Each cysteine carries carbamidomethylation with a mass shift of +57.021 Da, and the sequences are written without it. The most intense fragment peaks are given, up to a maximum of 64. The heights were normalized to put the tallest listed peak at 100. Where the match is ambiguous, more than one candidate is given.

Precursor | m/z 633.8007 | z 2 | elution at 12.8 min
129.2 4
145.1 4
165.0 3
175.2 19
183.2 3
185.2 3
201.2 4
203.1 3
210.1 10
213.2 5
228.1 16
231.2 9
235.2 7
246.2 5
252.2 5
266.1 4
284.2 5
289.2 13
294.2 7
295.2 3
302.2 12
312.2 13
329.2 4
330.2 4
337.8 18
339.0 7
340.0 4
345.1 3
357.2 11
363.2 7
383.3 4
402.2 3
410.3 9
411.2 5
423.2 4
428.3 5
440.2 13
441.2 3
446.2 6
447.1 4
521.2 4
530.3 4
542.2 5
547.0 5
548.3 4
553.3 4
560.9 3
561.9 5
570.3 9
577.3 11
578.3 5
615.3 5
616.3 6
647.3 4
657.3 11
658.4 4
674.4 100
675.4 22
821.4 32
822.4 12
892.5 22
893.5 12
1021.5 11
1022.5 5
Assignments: y1 (175.2), y2 (312.2), y3 (440.2), y4 (577.3), y5 (674.4), y5^2 (337.8), y6 (821.4), y7 (892.5), y8 (1021.5), y9^2 (561.9), b2 (145.1), b3 (246.2), b5 (446.2), y2-H2O (294.2), y3-NH3 (423.2), y5-NH3 (657.3), b3-H2O (228.1), b4-H2O (357.2), y3 13C (441.2), y4 13C (578.3), y5-NH3 13C (658.4), y5 13C (675.4), y6 13C (822.4), y7 13C (893.5), y8 13C (1022.5)
Ranking:
  GSTEAFPHQHR (99%)
Mods: none
Calculated monoisotopic mass: 1265.5901 Da
Precursor error: -2.6 ppm
Cleavages seen: 9 of 10
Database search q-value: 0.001
Protein match: Paired amphipathic helix protein Sin3a (SIN3A, Q96ST3)
Protein positions: 22-32
Protein's organism: Homo sapiens
Neutral mass: 1265.587 Da
Residues the ladder does not order: G1-S2

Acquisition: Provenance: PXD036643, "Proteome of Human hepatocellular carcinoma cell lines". The sample is from Homo sapiens. Recorded for this sample: run type: fraction series; strain: HCCLM3; material: cultured cells; health: hepatocellular carcinoma; medium: DMEM with 10% fetal bovine serum; extract: whole-cell lysate tryptic peptides, high-pH reversed-phase fractionated; fraction: 2. enzyme=trypsin. These are HCD spectra acquired on Q Exactive HF. Low-resolution MS/MS; allow 0.5 m/z on fragment masses.